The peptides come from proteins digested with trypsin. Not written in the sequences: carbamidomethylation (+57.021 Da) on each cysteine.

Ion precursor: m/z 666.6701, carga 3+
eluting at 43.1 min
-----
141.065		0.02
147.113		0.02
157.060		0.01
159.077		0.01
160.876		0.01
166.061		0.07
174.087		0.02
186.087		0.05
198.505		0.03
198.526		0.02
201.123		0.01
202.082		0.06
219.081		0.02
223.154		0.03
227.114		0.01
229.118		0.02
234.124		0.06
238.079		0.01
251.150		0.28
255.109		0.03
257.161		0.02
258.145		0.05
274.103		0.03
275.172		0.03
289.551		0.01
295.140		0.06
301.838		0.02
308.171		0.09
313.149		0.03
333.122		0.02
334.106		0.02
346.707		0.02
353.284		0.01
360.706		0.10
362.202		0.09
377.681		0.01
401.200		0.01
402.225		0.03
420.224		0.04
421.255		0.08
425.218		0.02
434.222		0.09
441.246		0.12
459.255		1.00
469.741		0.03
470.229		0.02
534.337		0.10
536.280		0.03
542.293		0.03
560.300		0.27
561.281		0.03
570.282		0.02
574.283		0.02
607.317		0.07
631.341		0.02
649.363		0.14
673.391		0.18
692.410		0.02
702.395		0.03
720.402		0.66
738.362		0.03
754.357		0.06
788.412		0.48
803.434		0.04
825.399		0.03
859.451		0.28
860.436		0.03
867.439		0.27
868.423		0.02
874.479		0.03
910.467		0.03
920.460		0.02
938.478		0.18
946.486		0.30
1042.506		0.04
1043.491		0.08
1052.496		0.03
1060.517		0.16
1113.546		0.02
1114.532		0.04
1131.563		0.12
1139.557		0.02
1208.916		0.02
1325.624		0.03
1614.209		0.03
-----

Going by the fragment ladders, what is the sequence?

The precursor's neutral mass is 1996.988 Da, given m/z 666.6701 and charge 3+.

Take water plus a proton (19.018) as the start and read the y series from the C-terminus:
y1 147.113: +128.095 = K
y2 275.172: +128.059 = Q
y3 362.202: +87.030 = S
y4 459.255: +97.053 = P
y5 560.300: +101.045 = T
y6 673.391: +113.091 = L/I
y7 788.412: +115.021 = D
y8 859.451: +71.039 = A
y9 946.486: +87.035 = S
y10 1060.517: +114.031 = N
y11 1131.563: +71.046 = A
Intact peptide (MH+) less the final y ion: 866.43 = an unassigned stretch

Starting from a proton (1.007), the b series reads from the N-terminus:
b2 251.150: +250.143 = a gap that fits H + L/I (order open)
b3 308.171: +57.021 = G
b4 421.255: +113.084 = L/I
b5 534.337: +113.082 = L/I
b6 649.363: +115.026 = D
b7 720.402: +71.039 = A
b8 867.439: +147.037 = M(+15.99)
b9 938.478: +71.039 = A
b11 1139.557: +201.079 = a gap that fits N + S (order open)
b? 1325.624: +186.067 = a gap that fits W, or A + D, or E + G (order open)

These singly charged ions give only part of the sequence: <gap 250.143>GLLDAM[+15.9949]ANSADLTPSQK. Read L as L or I.

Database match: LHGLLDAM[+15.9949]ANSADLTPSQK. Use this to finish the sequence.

The gap of 250.143 is LH, calculated 250.143.
Peptide mass: 1996.989 Da (calculated).

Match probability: 99%
Peak labels: 141.07 is int(SA-H2O) | 147.11 is y1 | 159.08 is int(SA) | 174.09 is int(NS-CO) | 186.09 is int(AN) | 201.12 is int(LD-CO) | 202.08 is int(NS) | 219.08 is int(AM[+15.9949]) | 223.15 is a2 | 229.12 is int(LD) | 251.15 is b2 | 257.16 is y2-H2O | 258.15 is y2-NH3 | 274.10 is int(SAD) | 275.17 is y2 | 295.14 is int(PSQ-H2O) | 308.17 is b3 | 313.15 is int(PSQ) | 333.12 is int(M[+15.9949]AN) | 334.11 is int(DAM[+15.9949]) | 360.71 is b7^2+ | 362.20 is y3 | 401.20 is int(ADLT) | 421.26 is b4 | 425.22 is b8-H2O^2+ | 434.22 is b8^2+ | 441.25 is y4-H2O | 459.26 is y4 | 469.74 is b9^2+ | 534.34 is b5 | 542.29 is y5-H2O | 560.30 is y5 | 561.28 is b11-H2O^2+ | 570.28 is b11^2+ | 649.36 is b6 | 673.39 is y6 | 692.41 is a7 | 702.40 is b7-H2O | 720.40 is b7 | 788.41 is y7 | 803.43 is b8-CH4SO | 859.45 is y8 | 867.44 is b8 | 874.48 is b9-CH4SO | 920.46 is b9-H2O | 938.48 is b9 | 946.49 is y9 | 1042.51 is y10-H2O | 1043.49 is y10-NH3 | 1060.52 is y10 | 1113.55 is y11-H2O | 1114.53 is y11-NH3 | 1131.56 is y11 | 1139.56 is b11 | 1325.62 is b13